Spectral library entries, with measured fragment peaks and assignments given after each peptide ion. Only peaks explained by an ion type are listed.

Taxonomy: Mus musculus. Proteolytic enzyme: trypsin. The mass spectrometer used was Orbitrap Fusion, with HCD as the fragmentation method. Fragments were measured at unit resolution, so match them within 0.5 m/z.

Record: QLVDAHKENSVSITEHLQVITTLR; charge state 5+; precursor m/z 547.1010
175.1 264 y(1)
214.2 213 a(2)
389.2 238 y(3)
438.3 195 b(4)-18
490.3 999 y(4)
491.3 308 y(4) isotope
541.0 358 y(9)(2+)
603.4 328 y(5)
656.0 634 y(11)(2+)
702.4 221 y(6)
712.6 170 y(12)(2+)
756.2 927 y(13)(2+)
830.5 394 y(7)
831.4 263 y(7) isotope
943.6 320 y(8)
944.6 196 y(8) isotope
Assignment confidence: 99%